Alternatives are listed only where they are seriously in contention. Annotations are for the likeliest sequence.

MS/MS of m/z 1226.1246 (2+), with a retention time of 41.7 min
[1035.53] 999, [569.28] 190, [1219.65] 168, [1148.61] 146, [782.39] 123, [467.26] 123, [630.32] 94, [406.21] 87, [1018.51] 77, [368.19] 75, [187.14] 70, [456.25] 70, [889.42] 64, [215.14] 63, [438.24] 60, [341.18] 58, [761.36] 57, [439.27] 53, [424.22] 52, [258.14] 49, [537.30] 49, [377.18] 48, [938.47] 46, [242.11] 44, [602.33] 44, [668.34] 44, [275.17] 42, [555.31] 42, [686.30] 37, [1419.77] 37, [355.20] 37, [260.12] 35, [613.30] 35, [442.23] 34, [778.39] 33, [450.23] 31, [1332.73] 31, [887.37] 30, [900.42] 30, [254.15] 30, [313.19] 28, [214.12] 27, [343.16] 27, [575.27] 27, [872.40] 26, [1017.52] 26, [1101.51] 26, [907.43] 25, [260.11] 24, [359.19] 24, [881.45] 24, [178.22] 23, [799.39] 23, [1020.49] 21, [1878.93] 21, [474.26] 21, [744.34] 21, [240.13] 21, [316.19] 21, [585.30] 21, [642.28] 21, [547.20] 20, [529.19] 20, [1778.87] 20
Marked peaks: 275.17 (y2 +QK), 406.21 (y3 +M), 569.28 (y4 +Y), 668.34 (y5 +V), 782.39 (y6 +N), 881.45 (y7 +V), 938.47 (y8 +G), 1035.53 (y9 +P), 1148.61 (y10 +L), 1219.65 (y11 +A), 1332.73 (y12 +I), 1419.77 (y13 +S), 1878.93 (y17), 215.14 (b2 +TI), 316.19 (b3 +T), 474.26 (b5 +GT), 258.14 (y2-NH3), 1018.51 (y9-NH3), 355.20 (b4-H2O), 456.25 (b5-H2O), 555.31 (b6-H2O), 900.42 (b9-H2O), 1101.51 (b11-H2O), 187.14 (a2), 214.12 (int(VN)), 242.11 (int(TGT-H2O)), 254.15 (int(PGV)), 260.11 (int(MQ)), 260.12 (int(TGT)), 313.19 (int(VNV)), 359.19 (int(TGTV)), 368.19 (int(PGVN)), 377.18 (int(NVY)), 467.26 (int(PGVNV)), 630.32 (int(PGVNVY))
Proposed peptide: TITGTVTDENSIALPGVNVYMQK
Posterior probability: 0.99
Competing matches: nothing close
Formula: C106H175N27O37S | Explained intensity: 75% | Bonds covered: 16 of 22 | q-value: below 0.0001 | Precursor neutral mass: 2450.235 Da

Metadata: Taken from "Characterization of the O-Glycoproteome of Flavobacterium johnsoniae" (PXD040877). This sample is of Flavobacterium johnsoniae UW101 origin. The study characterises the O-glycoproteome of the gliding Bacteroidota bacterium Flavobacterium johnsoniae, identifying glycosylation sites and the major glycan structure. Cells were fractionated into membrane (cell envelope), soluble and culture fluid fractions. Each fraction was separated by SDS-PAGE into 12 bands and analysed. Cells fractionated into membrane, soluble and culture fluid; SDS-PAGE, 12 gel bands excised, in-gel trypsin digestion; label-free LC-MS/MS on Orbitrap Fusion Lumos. Sample conditions: strain: UW101; extract: SDS-PAGE gel bands, trypsin digest. Proteins were cut into peptides with trypsin. Which instrument? Orbitrap Fusion Lumos.